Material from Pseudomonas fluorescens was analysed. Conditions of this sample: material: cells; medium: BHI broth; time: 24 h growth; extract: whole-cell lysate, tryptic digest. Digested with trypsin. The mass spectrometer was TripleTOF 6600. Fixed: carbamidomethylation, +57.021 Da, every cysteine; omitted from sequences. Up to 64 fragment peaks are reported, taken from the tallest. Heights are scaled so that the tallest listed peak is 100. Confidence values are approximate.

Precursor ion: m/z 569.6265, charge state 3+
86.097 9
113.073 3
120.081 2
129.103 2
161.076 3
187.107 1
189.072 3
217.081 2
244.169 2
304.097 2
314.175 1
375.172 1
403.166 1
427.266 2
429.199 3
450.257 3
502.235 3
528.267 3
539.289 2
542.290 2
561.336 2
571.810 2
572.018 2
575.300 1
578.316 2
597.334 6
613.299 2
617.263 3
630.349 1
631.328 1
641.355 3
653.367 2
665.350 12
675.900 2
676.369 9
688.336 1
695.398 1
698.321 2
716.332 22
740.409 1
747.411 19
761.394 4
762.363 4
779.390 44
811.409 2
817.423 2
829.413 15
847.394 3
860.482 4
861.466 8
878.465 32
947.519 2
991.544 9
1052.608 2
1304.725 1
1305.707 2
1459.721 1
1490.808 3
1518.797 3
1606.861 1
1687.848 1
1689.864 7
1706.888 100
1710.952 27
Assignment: GMDVVDVIVNSQTTTK, probability 99%
Calculated mass: 1705.8557 Da; Precursor error: +1.2 ppm; Matched intensity: 44%; Bond coverage: 12 of 15; Neutral mass: 1705.858 Da; Order not shown by the fragments: G1-M2, T15-K16
Assignments:
y7	779.390
y8	878.465
b7	716.332
b8	829.413
y6	665.350
y9	991.544
imm(L/I)	86.097
y7-NH3	762.363
b6	617.263
a2	161.076
y14	1518.797
internal DVVD	429.199
b2	189.072
b5	502.235
y4	450.257
b3	304.097
b7-H2O	698.321
y5	578.316
b8-H2O	811.409
y1-H2O	129.103
b4	403.166
a4	375.172
y12	1304.725
a7	688.336
b14	1459.721